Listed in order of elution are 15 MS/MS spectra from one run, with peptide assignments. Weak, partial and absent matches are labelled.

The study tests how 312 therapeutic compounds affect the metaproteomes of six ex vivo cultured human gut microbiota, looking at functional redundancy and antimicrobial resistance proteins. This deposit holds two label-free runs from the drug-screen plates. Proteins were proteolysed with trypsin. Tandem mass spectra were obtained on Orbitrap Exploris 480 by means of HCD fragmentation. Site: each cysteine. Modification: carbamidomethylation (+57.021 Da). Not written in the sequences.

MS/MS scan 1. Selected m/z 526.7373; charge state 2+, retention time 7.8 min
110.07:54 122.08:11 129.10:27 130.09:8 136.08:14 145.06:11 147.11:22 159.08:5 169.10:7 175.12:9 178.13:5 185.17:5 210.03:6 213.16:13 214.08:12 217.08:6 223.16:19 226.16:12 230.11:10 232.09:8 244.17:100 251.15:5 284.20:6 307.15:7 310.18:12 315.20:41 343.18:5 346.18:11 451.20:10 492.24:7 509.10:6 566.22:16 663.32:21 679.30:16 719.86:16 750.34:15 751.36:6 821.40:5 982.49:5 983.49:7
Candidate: SGSAALDGSCK - 0.99
Mass error: -0.4 ppm | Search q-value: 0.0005 | Order not shown by the fragments: S1-G2, G8-S9
Fragment assignments: 129.10 = y1-18, 147.11 = y1, 679.30 = y6, 566.22 = y5, 750.34 = y7, 214.08 = b3-18, 145.06 = b2, 451.20 = y4, 230.11 = internal SAA, 232.09 = b3, 130.09 = y1-17, 307.15 = y2

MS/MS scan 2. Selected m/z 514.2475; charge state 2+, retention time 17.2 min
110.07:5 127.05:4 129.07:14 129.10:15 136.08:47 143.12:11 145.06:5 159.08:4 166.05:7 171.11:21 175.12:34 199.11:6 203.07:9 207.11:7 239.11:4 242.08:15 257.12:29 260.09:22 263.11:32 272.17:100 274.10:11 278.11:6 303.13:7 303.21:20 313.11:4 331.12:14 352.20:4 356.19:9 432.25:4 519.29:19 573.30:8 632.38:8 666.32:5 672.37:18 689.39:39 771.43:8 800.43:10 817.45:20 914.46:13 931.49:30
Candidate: THLQDAVPM[Oxidation] - 0.75
Fragment assignments: 263.11 = y2, 166.05 = y1, 199.11 = y2-64, 666.32 = b6, 110.07 = H immonium, 352.20 = b3, 239.11 = b2

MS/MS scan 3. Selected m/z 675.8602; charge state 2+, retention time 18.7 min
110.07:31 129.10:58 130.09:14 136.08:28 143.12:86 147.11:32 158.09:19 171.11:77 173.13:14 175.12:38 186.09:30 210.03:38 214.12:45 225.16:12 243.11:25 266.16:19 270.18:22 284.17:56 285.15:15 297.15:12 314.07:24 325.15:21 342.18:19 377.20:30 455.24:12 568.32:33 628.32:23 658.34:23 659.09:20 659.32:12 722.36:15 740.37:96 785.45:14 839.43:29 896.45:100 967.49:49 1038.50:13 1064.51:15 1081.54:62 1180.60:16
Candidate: GIVNAGVGN[Deamidated]GNIHK - 0.98
Mass error: +0.5 ppm | Order not shown by the fragments: G1-I2, G8-N9, G10-I12
Fragment assignments: 896.45 = y9, 740.37 = y7, 143.12 = a2, 171.11 = b2, 1081.54 = y11, 129.10 = y1-18, 284.17 = y2, 967.49 = y10, 214.12 = internal VN, 568.32 = y5, 147.11 = y1, 110.07 = H immonium, 186.09 = internal NA, 839.43 = y8, 243.11 = internal NAG, 270.18 = b3, 342.18 = internal VNAG, 158.09 = internal NA-28, 266.16 = y2-18, 1180.60 = y12, 285.15 = internal VNA, 1064.51 = y11-17, 130.09 = y1-17

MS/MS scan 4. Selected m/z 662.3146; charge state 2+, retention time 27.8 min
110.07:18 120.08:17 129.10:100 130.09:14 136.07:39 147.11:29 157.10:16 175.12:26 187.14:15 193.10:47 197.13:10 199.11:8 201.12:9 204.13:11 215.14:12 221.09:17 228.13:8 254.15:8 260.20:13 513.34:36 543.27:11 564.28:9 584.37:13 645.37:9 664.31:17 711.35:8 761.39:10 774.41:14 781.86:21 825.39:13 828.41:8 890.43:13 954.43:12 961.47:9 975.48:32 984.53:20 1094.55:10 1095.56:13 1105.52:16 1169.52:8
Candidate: GYQPTLAEEMGK - 0.60
Fragment assignments: 129.10 = y1-18, 193.10 = a2, 136.07 = Y immonium, 975.48 = y9, 147.11 = y1, 221.09 = b2, 130.09 = y1-17, 543.27 = y10-18^2, 204.13 = y2

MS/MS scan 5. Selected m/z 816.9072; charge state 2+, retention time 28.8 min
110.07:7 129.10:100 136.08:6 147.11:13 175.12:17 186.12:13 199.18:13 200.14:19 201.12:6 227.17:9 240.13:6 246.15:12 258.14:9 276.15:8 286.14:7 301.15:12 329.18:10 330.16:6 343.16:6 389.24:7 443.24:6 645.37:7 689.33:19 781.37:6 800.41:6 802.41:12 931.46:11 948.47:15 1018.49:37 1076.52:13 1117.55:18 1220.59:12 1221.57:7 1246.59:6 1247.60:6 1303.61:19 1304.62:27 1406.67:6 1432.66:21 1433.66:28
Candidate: AKEGEVSEIGAWEAR as its M+1 isotope - 0.99
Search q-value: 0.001 | Order not shown by the fragments: A1-K2, G10-E13
Fragment assignments: 1018.49 = y9, 1433.66 = y13 isotope, 1304.62 = y12 isotope, 1432.66 = y13, 1303.61 = y12, 200.14 = b2, 689.33 = y6, 1117.55 = y10, 175.12 = y1, 246.15 = y2, 802.41 = y7, 931.46 = y8, 329.18 = b3, 286.14 = internal GEV, 1247.60 = y11 isotope, 1246.59 = y11, 330.16 = internal SEI

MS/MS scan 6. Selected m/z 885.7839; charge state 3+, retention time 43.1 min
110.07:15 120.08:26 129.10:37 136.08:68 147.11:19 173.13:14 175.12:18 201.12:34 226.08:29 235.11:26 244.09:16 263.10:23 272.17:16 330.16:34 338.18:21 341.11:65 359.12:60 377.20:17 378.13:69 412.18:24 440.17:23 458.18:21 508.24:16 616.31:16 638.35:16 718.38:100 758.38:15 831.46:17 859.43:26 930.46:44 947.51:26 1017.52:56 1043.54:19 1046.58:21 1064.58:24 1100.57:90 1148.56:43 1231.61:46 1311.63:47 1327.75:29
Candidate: KLEDVIGPSMQGGDYPDVVHLATGR as its M+1 isotope - 0.45
Fragment assignments: 136.08 = Y immonium, 1231.61 = b24-18^2, 1064.58 = y10, 1046.58 = y10-18, 175.12 = y1, 110.07 = H immonium

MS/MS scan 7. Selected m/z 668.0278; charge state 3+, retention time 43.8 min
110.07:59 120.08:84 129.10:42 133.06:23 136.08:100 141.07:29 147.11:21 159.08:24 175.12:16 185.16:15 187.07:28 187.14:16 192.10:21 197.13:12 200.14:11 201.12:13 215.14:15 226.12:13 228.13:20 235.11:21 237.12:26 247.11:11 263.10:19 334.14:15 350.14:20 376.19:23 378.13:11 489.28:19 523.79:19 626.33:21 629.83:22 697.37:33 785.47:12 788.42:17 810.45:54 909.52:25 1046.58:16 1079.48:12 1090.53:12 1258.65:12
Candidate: YTLNITGHELDEILNKK as its M+1 isotope - 0.60; else TLVSSAMIDRVVNDLGRR - 0.05
The fragments do not clearly separate these candidates.
Fragment assignments, assuming the first: 136.08 = Y immonium, 110.07 = H immonium, 129.10 = y1-18, 237.12 = a2, 147.11 = y1, 247.11 = b2-18

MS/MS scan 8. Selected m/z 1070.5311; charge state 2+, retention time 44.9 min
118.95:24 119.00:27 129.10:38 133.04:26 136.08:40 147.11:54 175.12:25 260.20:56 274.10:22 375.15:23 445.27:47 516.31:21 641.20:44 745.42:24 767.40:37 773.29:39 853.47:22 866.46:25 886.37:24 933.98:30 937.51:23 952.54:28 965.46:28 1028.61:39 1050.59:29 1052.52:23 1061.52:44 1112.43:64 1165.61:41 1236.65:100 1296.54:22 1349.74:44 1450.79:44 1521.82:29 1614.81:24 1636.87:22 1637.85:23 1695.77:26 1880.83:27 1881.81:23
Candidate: SGETEDATIADLAVGTAAGQIK and a sodium ion in place of a proton (+21.982 Da), position not fixed by the fragments - 0.90
Fragment assignments: 1236.65 = y13, 1112.43 = b11, 260.20 = y2, 147.11 = y1, 445.27 = y4, 1450.79 = y15, 1349.74 = y14, 1061.52 = prec-18^2, 1165.61 = y12, 1028.61 = y11, 773.29 = b8-18, 129.10 = y1-18, 933.98 = y19^2, 1521.82 = y16, 1880.83 = b20, 1695.77 = b18, 886.37 = b9-18, 745.42 = y8, 375.15 = b4, 1296.54 = b13, 1636.87 = y17, 274.10 = b3, 516.31 = y5

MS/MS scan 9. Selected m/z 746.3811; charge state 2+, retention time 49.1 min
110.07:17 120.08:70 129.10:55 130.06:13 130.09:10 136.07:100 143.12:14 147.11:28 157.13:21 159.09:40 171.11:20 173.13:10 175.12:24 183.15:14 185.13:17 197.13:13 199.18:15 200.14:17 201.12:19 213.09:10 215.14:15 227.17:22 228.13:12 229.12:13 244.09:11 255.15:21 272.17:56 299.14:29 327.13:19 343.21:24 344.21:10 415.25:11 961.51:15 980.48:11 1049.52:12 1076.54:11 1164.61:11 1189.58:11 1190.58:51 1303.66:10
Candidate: WIN[Deamidated]DFELLDAPR as its M+2 isotope - 0.25; else WINDFELLDAPR as its M+3 isotope - 0.15; else YYAIDFTLDEIK as its M+1 isotope - 0.05
Fragment assignments, assuming the first: 120.08 = F immonium, 272.17 = y2, 1190.58 = y10, 159.09 = W immonium, 175.12 = y1, 343.21 = y3, 255.15 = y2-17, 1303.66 = y11

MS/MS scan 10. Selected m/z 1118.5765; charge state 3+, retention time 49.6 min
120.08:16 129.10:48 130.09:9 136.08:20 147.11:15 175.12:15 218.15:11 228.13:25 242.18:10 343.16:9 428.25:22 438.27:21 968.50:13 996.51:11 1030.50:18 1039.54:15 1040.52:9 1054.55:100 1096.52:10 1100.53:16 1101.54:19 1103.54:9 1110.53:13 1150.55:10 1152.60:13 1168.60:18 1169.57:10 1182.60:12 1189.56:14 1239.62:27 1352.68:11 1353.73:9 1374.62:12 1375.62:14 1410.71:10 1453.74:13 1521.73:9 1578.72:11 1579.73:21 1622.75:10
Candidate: IKADPEAGTLSVIDNGIGM[Oxidation]TLAEANDHLGTIAK as its M+2 isotope - 0.70; else IKADPEAGTLSVIDN[Deamidated]GIGM[Oxidation]TLAEANDHLGTIAK as its M+1 isotope - 0.15
Deamidation and a 13C precursor both add about 1 Da.
Fragment assignments, assuming the first: 129.10 = y1-18, 1239.62 = y12, 228.13 = internal GIG, 428.25 = b4, 1168.60 = y11, 147.11 = y1, 1039.54 = y10, 968.50 = y9, 1453.74 = y14, 218.15 = y2, 242.18 = b2, 1410.71 = b14, 1169.57 = y23-18^2, 343.16 = internal IDN, 130.09 = y1-17

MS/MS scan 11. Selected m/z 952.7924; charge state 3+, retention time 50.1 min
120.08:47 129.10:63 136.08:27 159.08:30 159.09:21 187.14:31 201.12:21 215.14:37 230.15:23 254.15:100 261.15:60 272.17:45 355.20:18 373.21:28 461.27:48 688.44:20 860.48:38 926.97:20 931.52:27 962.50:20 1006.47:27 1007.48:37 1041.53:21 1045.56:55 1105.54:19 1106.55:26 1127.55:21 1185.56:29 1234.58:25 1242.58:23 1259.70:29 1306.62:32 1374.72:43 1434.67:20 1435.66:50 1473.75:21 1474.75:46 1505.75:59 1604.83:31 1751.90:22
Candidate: GTLTDN[Deamidated]GDGTATFVMDTLNAGDKVSIGGK - 0.90
Mass error: +2.1 ppm | Order not shown by the fragments: G1-T2, L3-T4, D5-N6, G7-D8, G9-T10, T17-L18, G21-D22, K23-V24, S25-I26, G27-K29
Fragment assignments: 254.15 = b3-18, 129.10 = y1-18, 261.15 = y3, 1505.75 = y15, 1045.56 = y11, 461.27 = y5, 120.08 = F immonium, 1374.72 = y14, 860.48 = y9, 215.14 = internal TL, 187.14 = internal TL-28, 1604.83 = y16, 159.08 = b2, 1259.70 = y13, 373.21 = b4, 931.52 = y10, 1242.58 = y25^2, 1751.90 = y17, 1041.53 = y21^2, 1127.55 = y23^2, 201.12 = internal SI, 688.44 = y7, 962.50 = y19^2, 926.97 = y18^2, 355.20 = b4-18

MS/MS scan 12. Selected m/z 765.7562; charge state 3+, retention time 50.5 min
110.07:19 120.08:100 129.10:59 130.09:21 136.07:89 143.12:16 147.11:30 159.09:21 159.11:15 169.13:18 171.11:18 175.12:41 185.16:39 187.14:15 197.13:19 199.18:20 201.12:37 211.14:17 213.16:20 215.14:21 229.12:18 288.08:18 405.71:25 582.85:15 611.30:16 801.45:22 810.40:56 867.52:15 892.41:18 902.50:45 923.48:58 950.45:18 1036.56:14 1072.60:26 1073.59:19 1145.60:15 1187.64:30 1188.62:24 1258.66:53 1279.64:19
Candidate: RPELDAQLIADGITQQLEKR as its M+1 isotope - 0.99
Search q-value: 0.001 | Order not shown by the fragments: R1-D5, A6-Q7, Q15-K19
Fragment assignments: 923.48 = b8, 810.40 = b7, 1258.66 = y11, 902.50 = y7, 175.12 = y1, 1187.64 = y10, 1072.60 = y9, 405.71 = b7^2, 801.45 = y6, 1279.64 = b12, 611.30 = b5, 1036.56 = b9

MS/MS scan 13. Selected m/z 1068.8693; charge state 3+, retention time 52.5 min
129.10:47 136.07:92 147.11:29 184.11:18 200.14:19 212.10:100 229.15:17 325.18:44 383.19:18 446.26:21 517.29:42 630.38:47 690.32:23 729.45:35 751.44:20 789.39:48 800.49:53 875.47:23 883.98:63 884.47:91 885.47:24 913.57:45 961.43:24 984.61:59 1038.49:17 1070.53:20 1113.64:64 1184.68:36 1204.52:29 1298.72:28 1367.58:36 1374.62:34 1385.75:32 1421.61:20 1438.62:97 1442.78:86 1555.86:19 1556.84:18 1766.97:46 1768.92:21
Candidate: AKGM[Oxidation]NTAVGDEGGYAPNLGSNAEALAVIAEAVK - 0.55; else SKGMNTAVGDEGGYAPNLGSNAEALAVIAEAVK - 0.30
The fragments do not clearly separate these candidates.
Fragment assignments, assuming the first: 212.10 = internal PN, 1438.62 = b15, 136.07 = Y immonium, 884.47 = y18^2 isotope, 1442.78 = y15, 1113.64 = y11, 883.98 = y18^2, 984.61 = y10, 800.49 = y8, 789.39 = b8, 630.38 = y6, 129.10 = y1-18, 1766.97 = y18, 913.57 = y9, 325.18 = internal PNL, 517.29 = y5, 1184.68 = y12, 1367.58 = b14, 729.45 = y7, 1374.62 = b15-64, 1385.75 = y14, 147.11 = y1, 1204.52 = b13, 1298.72 = y13, 961.43 = b10, 875.47 = y18-17^2, 690.32 = b7, 446.26 = y4, 1555.86 = y16, 200.14 = b2, 184.11 = internal PN-28, 229.15 = y2-17

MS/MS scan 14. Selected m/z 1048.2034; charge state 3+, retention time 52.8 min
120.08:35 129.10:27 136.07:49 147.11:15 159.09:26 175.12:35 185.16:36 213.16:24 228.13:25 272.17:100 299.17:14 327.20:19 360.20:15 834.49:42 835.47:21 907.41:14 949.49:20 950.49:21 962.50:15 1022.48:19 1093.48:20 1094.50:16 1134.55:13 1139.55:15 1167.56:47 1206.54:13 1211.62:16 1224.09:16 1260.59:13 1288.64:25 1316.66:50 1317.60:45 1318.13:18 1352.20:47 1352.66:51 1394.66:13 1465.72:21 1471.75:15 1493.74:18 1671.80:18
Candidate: VLGGLAGGAIGGLAGDAVGGSGTTYVDGVQLVYR, carrying a sodium ion in place of a proton (+21.982 Da) at an undetermined site - 0.40
Fragment assignments: 1316.66 = y28^2, 136.07 = Y immonium, 1167.56 = y24^2, 1352.20 = y29^2, 834.49 = y7, 185.16 = a2, 175.12 = y1, 228.13 = internal VQ, 213.16 = b2, 1465.72 = y32^2, 949.49 = y8, 327.20 = b4, 1671.80 = y16, 1224.09 = y25^2, 1211.62 = y10, 1471.75 = b18, 299.17 = internal GGLA

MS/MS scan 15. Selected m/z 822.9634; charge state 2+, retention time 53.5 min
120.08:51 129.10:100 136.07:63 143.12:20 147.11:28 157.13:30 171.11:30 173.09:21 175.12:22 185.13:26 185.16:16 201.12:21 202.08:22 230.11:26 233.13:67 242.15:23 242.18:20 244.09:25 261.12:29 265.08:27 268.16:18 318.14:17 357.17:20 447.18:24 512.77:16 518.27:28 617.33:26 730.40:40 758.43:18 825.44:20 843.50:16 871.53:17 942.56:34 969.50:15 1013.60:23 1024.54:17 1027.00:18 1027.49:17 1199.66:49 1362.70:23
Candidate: LAPYGEAALQALDALK as its M+1 isotope - 0.90
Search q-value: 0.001 | Order not shown by the fragments: L1-A2, G5-E6, Q10-L15
Fragment assignments: 129.10 = y1-18, 136.07 = Y immonium, 1199.66 = y12, 942.56 = y9, 157.13 = a2, 147.11 = y1, 185.13 = b2, 447.18 = internal PYGE, 1013.60 = y10, 1362.70 = y13, 242.18 = y2-18, 758.43 = y7, 318.14 = internal PYG, 871.53 = y8